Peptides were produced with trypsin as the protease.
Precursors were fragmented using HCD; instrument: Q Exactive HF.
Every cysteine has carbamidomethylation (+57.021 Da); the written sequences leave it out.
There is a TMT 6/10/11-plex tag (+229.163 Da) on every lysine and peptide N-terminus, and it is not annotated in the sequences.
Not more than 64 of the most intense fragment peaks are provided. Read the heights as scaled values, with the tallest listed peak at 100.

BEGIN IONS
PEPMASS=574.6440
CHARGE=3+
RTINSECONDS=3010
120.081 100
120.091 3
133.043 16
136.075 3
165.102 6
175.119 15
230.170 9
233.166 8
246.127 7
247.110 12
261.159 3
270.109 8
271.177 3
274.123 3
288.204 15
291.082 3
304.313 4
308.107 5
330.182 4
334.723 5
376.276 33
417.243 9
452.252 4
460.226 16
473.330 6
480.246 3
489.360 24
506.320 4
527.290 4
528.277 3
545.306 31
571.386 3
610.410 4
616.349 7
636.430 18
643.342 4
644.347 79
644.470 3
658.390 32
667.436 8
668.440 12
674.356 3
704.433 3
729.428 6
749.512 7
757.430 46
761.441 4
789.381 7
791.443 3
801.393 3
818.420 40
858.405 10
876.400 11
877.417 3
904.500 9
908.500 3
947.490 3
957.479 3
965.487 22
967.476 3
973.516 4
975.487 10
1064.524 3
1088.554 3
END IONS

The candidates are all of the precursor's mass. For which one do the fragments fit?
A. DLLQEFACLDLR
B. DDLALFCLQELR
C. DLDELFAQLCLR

Final answer: B, DDLALFCLQELR. Matching the b and y ions to the spectrum gives 2 for A, 12 for B and 2 for C.

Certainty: confident
Peak assignments:
mz,ion
120.081,Imm-F
133.043,Imm-C(cam)
175.119,y1
230.170,intact tag
233.166,LF-CO internal
246.127,CL-CO internal
261.159,LF internal
271.177,y2-NH3
274.123,CL internal
288.204,y2
308.107,FC internal
417.243,y3
460.226,b2
527.290,y4-H2O
528.277,y4-NH3
545.306,y4
616.349,a4
644.347,b4
658.390,y5
757.430,b5
801.393,y6-NH3
818.420,y6
904.500,b6
965.487,y7
1064.524,b7